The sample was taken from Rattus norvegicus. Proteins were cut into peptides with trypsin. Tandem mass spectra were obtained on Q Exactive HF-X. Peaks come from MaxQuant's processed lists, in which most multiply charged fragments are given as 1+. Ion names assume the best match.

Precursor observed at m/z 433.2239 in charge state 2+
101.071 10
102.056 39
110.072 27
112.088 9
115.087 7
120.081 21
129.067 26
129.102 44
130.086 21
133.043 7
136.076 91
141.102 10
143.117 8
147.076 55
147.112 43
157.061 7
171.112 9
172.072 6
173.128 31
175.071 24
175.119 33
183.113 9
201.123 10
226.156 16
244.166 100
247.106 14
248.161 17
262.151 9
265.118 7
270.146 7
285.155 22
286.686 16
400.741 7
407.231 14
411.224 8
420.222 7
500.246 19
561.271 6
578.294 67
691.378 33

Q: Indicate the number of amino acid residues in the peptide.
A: Peptide length = 8 residues.

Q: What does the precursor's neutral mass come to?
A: Evaluating 2 × (m/z − 1.00728) gives 864.433 Da.

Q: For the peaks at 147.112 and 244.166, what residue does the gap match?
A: Gap 97.054: proline (P), residue mass 97.053.

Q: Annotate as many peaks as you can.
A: y1 +K = 147.112; y2 +P = 244.166; y3 +Y = 407.231; y5 +GN = 578.294; y6 +L = 691.378; b2 +SS = 175.071; y1-H2O = 129.102; y1-NH3 = 130.086; y2-H2O = 226.156; y5-NH3 = 561.271; b2-H2O = 157.061; b3-H2O = 270.146; a2 = 147.076; internal LG-CO = 143.117; internal LG = 171.112; internal GN = 172.072; internal SL-CO = 173.128; internal SL-H2O = 183.113; internal SL = 201.123; internal LGN = 285.155; imm(Y) = 136.076

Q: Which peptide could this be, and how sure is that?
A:
#1 SSLGNYPK - 99%

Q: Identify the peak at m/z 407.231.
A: It is y3 at m/z 407.231: the last 3 residues (YPK), charge 1+.

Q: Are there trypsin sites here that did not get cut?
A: None present.

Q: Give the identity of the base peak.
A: What appears at m/z 244.166 is y2, namely the last 2 residues (PK), charge 1+.